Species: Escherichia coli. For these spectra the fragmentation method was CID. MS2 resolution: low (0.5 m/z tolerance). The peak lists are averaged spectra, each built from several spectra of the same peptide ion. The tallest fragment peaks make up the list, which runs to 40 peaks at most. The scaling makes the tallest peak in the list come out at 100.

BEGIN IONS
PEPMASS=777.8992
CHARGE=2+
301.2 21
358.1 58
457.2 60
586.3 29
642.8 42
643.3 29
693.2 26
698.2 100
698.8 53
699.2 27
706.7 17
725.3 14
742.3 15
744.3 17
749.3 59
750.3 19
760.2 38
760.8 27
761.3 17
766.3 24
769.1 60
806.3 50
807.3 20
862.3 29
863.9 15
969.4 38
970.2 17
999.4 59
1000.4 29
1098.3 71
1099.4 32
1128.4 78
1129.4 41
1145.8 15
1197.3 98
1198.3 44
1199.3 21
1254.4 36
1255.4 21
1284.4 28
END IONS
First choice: AAQGVEHLYEVGPGK, 0.99
Modifications: none; Elemental formula: C69H107N19O22; Explained intensity: 72%; Backbone bonds with an ion: 11 of 14; Source protein: Malonyl CoA-acyl carrier protein transacylase (fabD, P0AAI9); Taxon: Escherichia coli; Order not shown by the fragments: G4-V5, P13-K15
Peaks accounted for:
301.2 → y3
358.1 → y4
457.2 → y5
586.3 → y6
642.8 → y12^2
693.2 → b7
706.7 → y13^2
742.3 → y14^2
749.3 → y7
750.3 → y7 isotope
769.1 → prec-H2O^2
806.3 → b8
807.3 → b8 isotope
862.3 → y8
969.4 → b9
999.4 → y9
1000.4 → y9 isotope
1098.3 → b10
1099.4 → b10 isotope
1128.4 → y10
1129.4 → y10 isotope
1197.3 → b11
1198.3 → b11 isotope
1254.4 → b12
1255.4 → b12 isotope
1284.4 → y12